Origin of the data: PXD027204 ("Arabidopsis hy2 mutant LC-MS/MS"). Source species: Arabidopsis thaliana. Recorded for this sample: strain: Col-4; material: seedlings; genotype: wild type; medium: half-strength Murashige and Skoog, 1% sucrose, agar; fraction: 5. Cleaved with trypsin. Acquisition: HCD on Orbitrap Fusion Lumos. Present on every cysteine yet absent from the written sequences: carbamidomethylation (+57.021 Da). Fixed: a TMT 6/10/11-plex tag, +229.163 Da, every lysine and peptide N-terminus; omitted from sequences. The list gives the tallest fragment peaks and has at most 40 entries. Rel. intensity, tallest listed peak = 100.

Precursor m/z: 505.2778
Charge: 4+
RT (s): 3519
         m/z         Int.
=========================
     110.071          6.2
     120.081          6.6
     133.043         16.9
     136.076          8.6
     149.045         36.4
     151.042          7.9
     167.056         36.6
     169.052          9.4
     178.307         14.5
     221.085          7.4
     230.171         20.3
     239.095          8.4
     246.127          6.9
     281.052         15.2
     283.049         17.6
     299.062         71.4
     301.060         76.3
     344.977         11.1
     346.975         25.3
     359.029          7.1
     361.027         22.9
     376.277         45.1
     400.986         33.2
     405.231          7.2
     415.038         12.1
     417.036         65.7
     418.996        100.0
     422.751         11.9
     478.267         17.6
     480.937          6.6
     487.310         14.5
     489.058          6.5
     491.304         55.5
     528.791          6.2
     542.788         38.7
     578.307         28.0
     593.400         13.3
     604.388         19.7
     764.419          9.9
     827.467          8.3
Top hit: HLLSM(ox)QEAVCIDK
Estimated probability: 0.99
Also possible: none
Modifications: oxidation on M5 | Monoisotopic mass: 2017.0742 Da | Precursor mass error: +3.9 ppm | Bonds covered: 9 of 12 | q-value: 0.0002 | Neutral mass: 2017.082 Da
Assigned peaks: y1 = 376.277, y2 = 491.304, y3 = 604.388, y4 = 764.419, b3 = 593.400, b5 = 827.467, b6++ = 478.267, b7++ = 542.788, b8++ = 578.307, b5-H2O++ = 405.231, immonium H = 110.071, immonium C(cam) = 133.043, tag ion = 230.171